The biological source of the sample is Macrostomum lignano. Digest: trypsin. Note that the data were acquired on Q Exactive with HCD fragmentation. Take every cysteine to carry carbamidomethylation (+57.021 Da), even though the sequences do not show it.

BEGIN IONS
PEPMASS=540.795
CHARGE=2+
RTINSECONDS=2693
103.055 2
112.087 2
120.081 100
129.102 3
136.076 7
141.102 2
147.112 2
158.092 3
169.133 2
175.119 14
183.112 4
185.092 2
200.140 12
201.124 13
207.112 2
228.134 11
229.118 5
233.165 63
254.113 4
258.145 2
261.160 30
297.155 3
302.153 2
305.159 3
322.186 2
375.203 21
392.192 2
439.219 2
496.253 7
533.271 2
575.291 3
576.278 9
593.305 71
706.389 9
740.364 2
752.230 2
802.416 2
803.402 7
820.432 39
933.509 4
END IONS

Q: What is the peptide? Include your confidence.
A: FLNLPSSFR, probability 0.99

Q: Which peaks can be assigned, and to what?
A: 112.09 (R-NH3 immonium) | 120.08 (F immonium) | 158.09 (y1-NH3) | 175.12 (y1) | 185.09 (internal-PS) | 200.14 (internal-LN-CO) | 228.13 (internal-LN) | 233.17 (a2) | 261.16 (b2) | 297.16 (y5^2+) | 305.16 (y2-NH3) | 322.19 (y2) | 375.20 (b3) | 392.19 (y3-NH3) | 496.25 (y4) | 575.29 (y5-H2O) | 576.28 (y5-NH3) | 593.31 (y5) | 706.39 (y6) | 802.42 (y7-H2O) | 803.40 (y7-NH3) | 820.43 (y7) | 933.51 (y8)

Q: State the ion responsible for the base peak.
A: m/z 120.081 = F immonium; the immonium ion of phenylalanine.

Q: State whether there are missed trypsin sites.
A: Missed cleavages: none.

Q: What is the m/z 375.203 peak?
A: The ion observed at m/z 375.203 is b3. It represents the first 3 residues (FLN), charge 1+.

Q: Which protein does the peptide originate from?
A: VWFD domain-containing protein (A0A1I8H5S9), residues 1553 to 1561; the same sequence is also encoded elsewhere (other genes: 3).